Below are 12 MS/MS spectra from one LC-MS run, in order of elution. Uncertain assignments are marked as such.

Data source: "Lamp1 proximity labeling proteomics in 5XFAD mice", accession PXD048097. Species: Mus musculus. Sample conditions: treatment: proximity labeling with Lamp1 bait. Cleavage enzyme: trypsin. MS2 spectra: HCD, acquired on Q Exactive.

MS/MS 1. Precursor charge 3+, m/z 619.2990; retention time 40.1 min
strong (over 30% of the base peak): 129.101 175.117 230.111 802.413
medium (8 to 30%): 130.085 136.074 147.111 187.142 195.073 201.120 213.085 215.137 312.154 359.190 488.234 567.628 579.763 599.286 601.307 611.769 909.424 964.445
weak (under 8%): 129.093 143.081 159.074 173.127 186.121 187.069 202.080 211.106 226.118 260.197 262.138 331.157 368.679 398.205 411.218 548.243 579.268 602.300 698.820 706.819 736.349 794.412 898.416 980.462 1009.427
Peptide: TQTISNSGSAN(deam)GIHQPDK
Chance of being right: 80%
Not ruled out: TQTISNSGSANGIHQ(deam)PDK, probability 10%
Precursor neutral mass: 1854.875 Da
Fragment ions under the best match:
y1-H2O	129.101
y1-NH3	130.085
y1	147.111
b2-NH3	213.085
b2	230.111
y2	262.138
b3	331.157
y3	359.190
y14++	706.819
y7	794.412
y8	909.424
y9	980.462

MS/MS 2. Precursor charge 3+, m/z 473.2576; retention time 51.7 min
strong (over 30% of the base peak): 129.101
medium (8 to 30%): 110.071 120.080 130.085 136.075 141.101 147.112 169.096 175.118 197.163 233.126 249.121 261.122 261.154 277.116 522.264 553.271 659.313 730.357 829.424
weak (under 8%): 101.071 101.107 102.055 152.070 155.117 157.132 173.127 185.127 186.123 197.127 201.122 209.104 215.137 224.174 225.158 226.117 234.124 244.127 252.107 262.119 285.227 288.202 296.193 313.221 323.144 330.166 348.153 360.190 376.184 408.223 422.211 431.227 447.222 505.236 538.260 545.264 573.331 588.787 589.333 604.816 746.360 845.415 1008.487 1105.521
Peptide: not identified
Precursor neutral mass: 1416.751 Da

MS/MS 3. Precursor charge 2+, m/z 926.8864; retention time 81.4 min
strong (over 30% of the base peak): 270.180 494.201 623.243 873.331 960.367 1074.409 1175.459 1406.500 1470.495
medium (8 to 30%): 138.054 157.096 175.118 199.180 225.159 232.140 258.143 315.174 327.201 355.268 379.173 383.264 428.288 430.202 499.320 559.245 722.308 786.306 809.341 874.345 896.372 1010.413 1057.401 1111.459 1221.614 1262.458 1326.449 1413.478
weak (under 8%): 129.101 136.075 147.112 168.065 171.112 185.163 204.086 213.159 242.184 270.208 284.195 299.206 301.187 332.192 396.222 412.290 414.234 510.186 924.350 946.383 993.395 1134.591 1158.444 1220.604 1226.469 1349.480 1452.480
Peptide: VGLIGSC(triox)TNSSYEDM(ox)GR
Chance of being right: 90%
Monoisotopic mass: 1851.7615 Da | Species: Mus musculus | Precursor neutral mass: 1851.758 Da
Fragment ions:
a2	129.101
immonium Y	136.075
b2	157.096
internal-GL	171.112
y1	175.118
y2	232.140
a3	242.184
internal-IGS	258.143
b3	270.180
internal-GLI	284.195
y3-CH4SO	315.174
a4	355.268
y3	379.173
b4	383.264
y4-CH4SO	430.202
y4	494.201
y5-CH4SO	559.245
y5	623.243
y6-CH4SO	722.308
y6	786.306
y7-CH4SO	809.341
y7	873.331
y8-CH4SO	896.372
y8	960.367
y9-CH4SO	1010.413
y9	1074.409
y10-CH4SO	1111.459
y10	1175.459
y11-CH4SO	1262.458
y11	1326.449
y12-CH4SO	1349.480
y13-CH4SO	1406.500
y12	1413.478
y13-H2O	1452.480
y13	1470.495

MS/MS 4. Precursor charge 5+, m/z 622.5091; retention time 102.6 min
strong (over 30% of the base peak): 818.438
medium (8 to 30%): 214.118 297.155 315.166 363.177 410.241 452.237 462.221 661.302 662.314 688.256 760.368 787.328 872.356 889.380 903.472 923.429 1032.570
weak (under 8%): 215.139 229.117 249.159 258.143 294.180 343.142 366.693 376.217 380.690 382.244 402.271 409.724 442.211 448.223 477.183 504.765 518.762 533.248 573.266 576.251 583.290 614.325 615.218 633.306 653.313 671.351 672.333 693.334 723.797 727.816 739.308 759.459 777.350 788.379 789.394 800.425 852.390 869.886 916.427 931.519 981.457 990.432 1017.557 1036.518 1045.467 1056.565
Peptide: ALSDHHVYLEGTLLKPNMVTPGHAC(triox)TQK
Chance of being right: 35%
Not ruled out: something unlisted, probability 65%
Precursor neutral mass: 3107.509 Da
Fragment ions:
y2-NH3	258.143
internal-PNM	343.142
internal-PGHA	363.177
y3	376.217
b7++	380.690
internal-PNMV	442.211
b8++	462.221
internal-SDHH	477.183
b9++	518.762
b10++	583.290
internal-PGHAC(triox)T	615.218
a6	633.306
b12-H2O++	653.313
b6	661.302
b12++	662.314
b7	760.368
y8-NH3	872.356
y8	889.380
b8	923.429
y9	990.432
b9	1036.518

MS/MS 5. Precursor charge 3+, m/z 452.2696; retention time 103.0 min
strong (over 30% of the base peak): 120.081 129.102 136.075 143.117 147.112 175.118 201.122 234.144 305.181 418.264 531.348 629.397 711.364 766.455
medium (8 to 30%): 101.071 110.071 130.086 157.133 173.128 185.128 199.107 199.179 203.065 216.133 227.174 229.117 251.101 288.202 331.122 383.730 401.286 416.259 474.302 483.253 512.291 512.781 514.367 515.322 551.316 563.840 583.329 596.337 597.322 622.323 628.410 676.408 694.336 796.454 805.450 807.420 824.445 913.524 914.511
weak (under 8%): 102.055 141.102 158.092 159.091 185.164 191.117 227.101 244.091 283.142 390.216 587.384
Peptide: DLK(me)PENLLLASK
Chance of being right: 75%
Not ruled out: DLKPE(me)NLLLASK, probability 15%; something unlisted, probability 10%
Precursor neutral mass: 1353.787 Da
Fragment ions under the best match:
immonium E	102.055
y1-H2O	129.102
y1-NH3	130.086
y1	147.112
internal-LA-CO	157.133
internal-LA	185.128
internal-PE-CO	199.107
internal-LL-CO	199.179
a2	201.122
y2-H2O	216.133
internal-PE	227.101
internal-LL	227.174
b2	229.117
y2	234.144
internal-EN	244.091
y3	305.181
y4	418.264
internal-K(me)PEN	483.253
y5	531.348
y10++	563.840
b11-NH3++	596.337
b5	597.322
b6-NH3	694.336
b6	711.364
a7	796.454
b7-NH3	807.420
b7	824.445

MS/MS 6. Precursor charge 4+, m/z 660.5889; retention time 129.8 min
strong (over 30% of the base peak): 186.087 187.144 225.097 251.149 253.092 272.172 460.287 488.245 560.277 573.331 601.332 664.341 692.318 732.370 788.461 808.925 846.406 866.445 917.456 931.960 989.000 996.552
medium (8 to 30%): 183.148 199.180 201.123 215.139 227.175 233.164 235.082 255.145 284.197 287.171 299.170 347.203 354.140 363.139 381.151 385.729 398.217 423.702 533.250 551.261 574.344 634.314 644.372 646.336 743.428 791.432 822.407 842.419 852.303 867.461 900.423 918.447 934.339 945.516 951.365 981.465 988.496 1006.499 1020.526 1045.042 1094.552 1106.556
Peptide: N(deam)HQGLLLMDTTFRDAHQSLLATR
Chance of being right: 80%
Not ruled out: NHQ(deam)GLLLMDTTFRDAHQSLLATR, probability 15%
Precursor neutral mass: 2638.326 Da
Fragment ions under the best match:
a2	225.097
b2-H2O	235.082
b2	253.092
internal-GLL	284.197
internal-QGL	299.170
y3	347.203
b3-H2O	363.139
b3	381.151
y7-H2O++	385.729
y4	460.287
b5-H2O	533.250
b5	551.261
b6-H2O	646.336
b6	664.341
y7	788.461
y14++	808.925
b14++	822.407
y15++	866.445
y16++	931.960
b17-H2O++	981.465
y17++	988.496
y17++ isotope	989.000
y9	996.552
y18++	1045.042
y10-NH3	1094.552

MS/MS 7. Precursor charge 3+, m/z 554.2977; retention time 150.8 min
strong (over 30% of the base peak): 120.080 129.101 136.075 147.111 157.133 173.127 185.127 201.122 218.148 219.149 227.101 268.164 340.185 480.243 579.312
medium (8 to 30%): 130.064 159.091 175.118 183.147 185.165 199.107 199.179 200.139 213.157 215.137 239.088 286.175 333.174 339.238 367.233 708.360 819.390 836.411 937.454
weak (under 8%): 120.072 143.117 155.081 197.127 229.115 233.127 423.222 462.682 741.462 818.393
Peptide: ALTVPELTQQ(deam)VFDAK
Chance of being right: 95%
Monoisotopic mass: 1659.8720 Da | Species: Mus musculus | Precursor neutral mass: 1659.871 Da
Fragment ions:
immonium F	120.080
y1-H2O	129.101
y1	147.111
a2	157.133
b2	185.127
internal-VP	197.127
internal-PE-CO	199.107
y2-H2O	200.139
y2-NH3	201.122
internal-LT	215.137
y2	218.148
internal-PE	227.101
internal-Q(deam)V	229.115
b3-H2O	268.164
b3	286.175
y3	333.174
internal-PEL	340.185
b4-H2O	367.233
y4	480.243
y5	579.312
y6	708.360
y7-H2O	818.393
y7-NH3	819.390
y7	836.411
y8	937.454

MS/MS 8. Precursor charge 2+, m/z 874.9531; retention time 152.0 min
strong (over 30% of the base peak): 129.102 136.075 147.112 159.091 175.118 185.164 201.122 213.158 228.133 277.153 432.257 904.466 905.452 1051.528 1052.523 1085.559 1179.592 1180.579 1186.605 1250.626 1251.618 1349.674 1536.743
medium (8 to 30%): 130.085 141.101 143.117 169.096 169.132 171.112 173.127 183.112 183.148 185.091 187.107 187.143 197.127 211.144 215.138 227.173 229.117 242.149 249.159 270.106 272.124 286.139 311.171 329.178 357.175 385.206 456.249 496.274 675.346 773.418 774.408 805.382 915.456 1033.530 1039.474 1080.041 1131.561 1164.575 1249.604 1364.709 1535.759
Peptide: IVGDLAQFMVQN(deam)GLSR
Chance of being right: 98%
Monoisotopic mass: 1747.8927 Da | Precursor neutral mass: 1747.892 Da
Fragment ions:
y1	175.118
a2	185.164
b2	213.158
internal-VGD	272.124
internal-GDL	286.139
internal-GDLA	357.175
b4	385.206
y4	432.257
y6	675.346
y7	774.408
y8	905.452
y9	1052.523
y10	1180.579
y11	1251.618
y12	1364.709
y14	1536.743

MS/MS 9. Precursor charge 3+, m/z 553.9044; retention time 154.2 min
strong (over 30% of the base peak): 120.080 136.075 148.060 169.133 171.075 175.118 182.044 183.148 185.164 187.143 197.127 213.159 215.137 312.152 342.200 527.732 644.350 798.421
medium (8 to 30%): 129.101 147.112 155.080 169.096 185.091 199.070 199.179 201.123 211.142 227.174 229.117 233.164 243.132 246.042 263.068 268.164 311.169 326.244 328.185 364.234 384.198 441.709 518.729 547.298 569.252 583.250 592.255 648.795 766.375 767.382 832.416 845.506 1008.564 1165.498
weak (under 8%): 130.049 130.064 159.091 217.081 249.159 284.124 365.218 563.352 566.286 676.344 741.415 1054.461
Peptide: DM(ox)TLEGDDLILEIE and a calcium ion in place of two protons (+37.947 Da), position not fixed by the fragments
Chance of being right: 30%
Not ruled out: something unlisted, probability 70%
Precursor neutral mass: 1658.691 Da
Fragment ions:
y1-H2O	130.049
y1	148.060
b2-CH4SO	199.070
y2-H2O	243.132
b2	263.068
y6	767.382
y9	1054.461
y10-H2O	1165.498

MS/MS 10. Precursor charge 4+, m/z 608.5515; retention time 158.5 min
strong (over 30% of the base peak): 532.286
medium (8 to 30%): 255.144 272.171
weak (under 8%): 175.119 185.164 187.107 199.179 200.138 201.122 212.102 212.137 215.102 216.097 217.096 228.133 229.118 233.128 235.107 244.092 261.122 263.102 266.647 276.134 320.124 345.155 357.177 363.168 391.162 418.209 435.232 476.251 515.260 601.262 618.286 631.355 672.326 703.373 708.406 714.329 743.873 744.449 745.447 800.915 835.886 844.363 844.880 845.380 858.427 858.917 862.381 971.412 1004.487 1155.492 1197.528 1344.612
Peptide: FDGALNVDLTEFQTNLVPYPR with a sodium ion in place of a proton (+21.982 Da); the site is not settled
Chance of being right: 90%
Precursor neutral mass: 2430.177 Da
Fragment ions:
y1	175.119
internal-VD-CO	187.107
internal-LN-CO	200.138
internal-DL-CO	201.122
internal-VD	215.102
internal-TN	216.097
internal-LN	228.133
internal-DL	229.118
internal-PY-CO	233.128
a2	235.107
internal-DGA	244.092
y2-NH3	255.144
internal-PY	261.122
b2	263.102
y4++	266.647
y2	272.171
internal-FQ	276.134
b3	320.124
internal-DGAL	357.177
a4	363.168
b4	391.162
y3-NH3	418.209
y3	435.232
y4-NH3	515.260
y4	532.286
b6-NH3	601.262
b6	618.286
y5	631.355
y12++	743.873
b11	1197.528
b12	1344.612

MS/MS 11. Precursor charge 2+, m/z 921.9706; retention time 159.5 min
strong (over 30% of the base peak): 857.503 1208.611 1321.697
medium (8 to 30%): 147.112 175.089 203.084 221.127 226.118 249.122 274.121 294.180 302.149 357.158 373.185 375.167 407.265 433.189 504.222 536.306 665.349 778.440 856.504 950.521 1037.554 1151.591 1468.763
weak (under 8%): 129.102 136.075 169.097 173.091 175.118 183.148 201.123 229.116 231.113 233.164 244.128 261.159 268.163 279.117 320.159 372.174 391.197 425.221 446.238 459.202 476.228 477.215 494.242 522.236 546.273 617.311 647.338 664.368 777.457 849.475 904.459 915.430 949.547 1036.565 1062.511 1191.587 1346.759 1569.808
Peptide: MAATFIGNSTAIQ(deam)ELFK
Chance of being right: 95%
Monoisotopic mass: 1841.9233 Da | Species: Mus musculus | Precursor neutral mass: 1841.927 Da
Fragment ions:
y1-H2O	129.102
y1	147.112
internal-AT	173.091
a2	175.089
b2	203.084
internal-TF-CO	221.127
internal-AAT-H2O	226.118
internal-TF-H2O	231.113
internal-FI-CO	233.164
internal-AAT	244.128
internal-TF	249.122
internal-FI	261.159
b3	274.121
y2	294.180
internal-ATF-H2O	302.149
internal-ATF	320.159
b4-H2O	357.158
internal-IQ(deam)E	372.174
b4	375.167
internal-AATF	391.197
y3	407.265
a5	494.242
b5-H2O	504.222
b5	522.236
y4	536.306
b6-H2O	617.311
y5-H2O	647.338
y5	665.349
y6	778.440
y7	849.475
y8	950.521
y9	1037.554
y10	1151.591
y11-NH3	1191.587
y11	1208.611
y12	1321.697
y13	1468.763
y14	1569.808

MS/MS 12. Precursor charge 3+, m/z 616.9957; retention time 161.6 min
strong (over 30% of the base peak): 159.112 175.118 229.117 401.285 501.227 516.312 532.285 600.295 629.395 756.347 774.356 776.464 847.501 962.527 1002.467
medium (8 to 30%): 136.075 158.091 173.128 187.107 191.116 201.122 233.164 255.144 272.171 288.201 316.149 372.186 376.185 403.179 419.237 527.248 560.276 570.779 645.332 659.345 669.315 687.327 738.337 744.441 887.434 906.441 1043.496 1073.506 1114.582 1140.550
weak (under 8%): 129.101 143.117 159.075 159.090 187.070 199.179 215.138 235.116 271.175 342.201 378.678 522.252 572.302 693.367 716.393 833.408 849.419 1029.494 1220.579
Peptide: K(me)NDEVSSLDAFLDLIR
Chance of being right: 75%
Not ruled out: KND(me)EVSSLDAFLDLIR, probability 15%; something unlisted, probability 10%
Species: Mus musculus | Precursor neutral mass: 1847.965 Da
Fragment ions under the best match:
y1-NH3	158.091
internal-DA-CO	159.075
internal-VS-CO	159.112
internal-SL-CO	173.128
y1	175.118
internal-DA	187.070
internal-VS	187.107
internal-SL	201.122
internal-EV	229.117
y2-NH3	271.175
y2	288.201
internal-EVS	316.149
internal-LDL	342.201
b3	372.186
internal-FLD	376.185
b7-H2O++	378.678
y3	401.285
internal-EVSS	403.179
b4	501.227
y4	516.312
a5	572.302
b5	600.295
y5	629.395
b6-H2O	669.315
b6	687.327
b7-H2O	756.347
b7	774.356
y6	776.464
y7	847.501
b8	887.434
y8	962.527
b9	1002.467
b10	1073.506
b11	1220.579